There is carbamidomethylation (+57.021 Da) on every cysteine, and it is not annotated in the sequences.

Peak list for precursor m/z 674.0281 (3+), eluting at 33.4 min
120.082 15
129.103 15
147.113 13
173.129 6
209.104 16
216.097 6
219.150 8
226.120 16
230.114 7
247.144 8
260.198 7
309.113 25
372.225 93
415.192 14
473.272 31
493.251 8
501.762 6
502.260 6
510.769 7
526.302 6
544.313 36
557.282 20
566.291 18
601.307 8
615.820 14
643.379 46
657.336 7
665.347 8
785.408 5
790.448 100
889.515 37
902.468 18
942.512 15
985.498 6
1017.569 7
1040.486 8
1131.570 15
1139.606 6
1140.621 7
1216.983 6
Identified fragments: y1 = 147.113, y3 = 372.225, y4 = 473.272, y5 = 544.313, y6 = 643.379, y7 = 790.448, y8 = 889.515, b9^2 = 501.762, b10 = 1131.570, b10^2 = 566.291, b11^2 = 615.820, y1-18 = 129.103, y5-18 = 526.302, b9-17 = 985.498, b9-17^2 = 493.251, b10-18^2 = 557.282, int. VF-28 = 219.150, int. PQ = 226.120, int. VF = 247.144, immonium F = 120.082, b9^2+i = 502.260
Proposed sequence: GEKVRTTETQ(deam)VFVATPQK (moderate); or GEKVR(cit)TTETQVFVATPQK (very weak)
The site of the modification is ambiguous.

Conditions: The sample under study is from Homo sapiens. The protein sample was treated with trypsin for digestion. Fragmentation by HCD.